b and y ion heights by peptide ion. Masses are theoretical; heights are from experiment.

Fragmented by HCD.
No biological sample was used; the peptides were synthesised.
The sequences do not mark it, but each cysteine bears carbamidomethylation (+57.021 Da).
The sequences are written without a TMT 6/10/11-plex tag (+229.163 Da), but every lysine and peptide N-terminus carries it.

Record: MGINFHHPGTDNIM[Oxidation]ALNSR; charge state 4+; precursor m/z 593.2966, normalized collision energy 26
<mz>175.119</mz><i>3</i> y1 | <mz>245.143</mz><i>2</i> y4++ | <mz>262.151</mz><i>3</i> y2 | <mz>280.661</mz><i>1</i> y5++
<mz>354.179</mz><i>19</i> y6++ | <mz>376.194</mz><i>20</i> y3 | <mz>410.721</mz><i>14</i> y7++ | <mz>465.247</mz><i>4</i> b6++
<mz>479.570</mz><i>5</i> b11+++ | <mz>489.278</mz><i>23</i> y4 | <mz>517.584</mz><i>44</i> b12+++ | <mz>533.776</mz><i>12</i> b7++
<mz>555.279</mz><i>23</i> b13+++ | <mz>560.315</mz><i>72</i> y5 | <mz>604.290</mz><i>28</i> y11++ | <mz>610.813</mz><i>2</i> b9++
<mz>627.969</mz><i>5</i> b15+++ | <mz>645.359</mz><i>3</i> b4 | <mz>652.817</mz><i>4</i> y12++ | <mz>707.350</mz><i>52</i> y6
<mz>718.851</mz><i>15</i> b11++ | <mz>775.872</mz><i>100</i> b12++ | <mz>820.435</mz><i>2</i> y7 | <mz>832.414</mz><i>28</i> b13++
<mz>905.932</mz><i>2</i> b14++ | <mz>929.486</mz><i>4</i> b6 | <mz>941.451</mz><i>2</i> b15++ | <mz>1066.545</mz><i>4</i> b7

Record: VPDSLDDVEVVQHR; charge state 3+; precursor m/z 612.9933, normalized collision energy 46
<mz>175.119</mz><i>51</i> y1 | <mz>270.156</mz><i>1</i> y4++ | <mz>312.178</mz><i>16</i> y2 | <mz>329.239</mz><i>100</i> b1
<mz>426.291</mz><i>2</i> b2 | <mz>440.236</mz><i>18</i> y3 | <mz>539.305</mz><i>27</i> y4 | <mz>541.318</mz><i>77</i> b3
<mz>628.350</mz><i>66</i> b4 | <mz>638.373</mz><i>25</i> y5 | <mz>741.434</mz><i>5</i> b5 | <mz>767.416</mz><i>27</i> y6
<mz>856.461</mz><i>8</i> b6 | <mz>866.484</mz><i>7</i> y7 | <mz>971.488</mz><i>28</i> b7 | <mz>981.511</mz><i>4</i> y8
<mz>1070.557</mz><i>1</i> b8 | <mz>1096.538</mz><i>3</i> y9 | <mz>1199.599</mz><i>1</i> b9

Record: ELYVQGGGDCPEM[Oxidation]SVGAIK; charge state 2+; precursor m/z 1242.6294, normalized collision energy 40
<mz>359.213</mz><i>99</i> b1 | <mz>376.276</mz><i>70</i> y1 | <mz>472.297</mz><i>96</i> b2 | <mz>489.360</mz><i>28</i> y2
<mz>560.397</mz><i>15</i> y3 | <mz>617.418</mz><i>43</i> y4 | <mz>635.360</mz><i>100</i> b3 | <mz>716.487</mz><i>18</i> y5
<mz>734.429</mz><i>44</i> b4 | <mz>803.519</mz><i>15</i> y6 | <mz>862.487</mz><i>26</i> b5 | <mz>919.509</mz><i>8</i> b6
<mz>976.530</mz><i>6</i> b7 | <mz>1033.552</mz><i>3</i> b8 | <mz>1148.578</mz><i>16</i> b9 | <mz>1308.609</mz><i>9</i> b10
<mz>1508.729</mz><i>2</i> y12 | <mz>1534.704</mz><i>3</i> b12

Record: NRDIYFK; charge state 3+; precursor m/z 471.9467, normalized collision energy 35
<mz>250.661</mz><i>13</i> b2++ | <mz>262.176</mz><i>3</i> y2++ | <mz>308.174</mz><i>100</i> b3++ | <mz>344.213</mz><i>5</i> b1
<mz>364.716</mz><i>7</i> b4++ | <mz>376.276</mz><i>76</i> y1 | <mz>446.248</mz><i>13</i> b5++ | <mz>500.314</mz><i>2</i> b2
<mz>519.782</mz><i>8</i> b6++ | <mz>523.344</mz><i>100</i> y2 | <mz>615.341</mz><i>12</i> b3 | <mz>686.407</mz><i>52</i> y3
<mz>728.425</mz><i>4</i> b4 | <mz>799.492</mz><i>20</i> y4 | <mz>891.489</mz><i>8</i> b5 | <mz>914.518</mz><i>8</i> y5
<mz>1038.557</mz><i>5</i> b6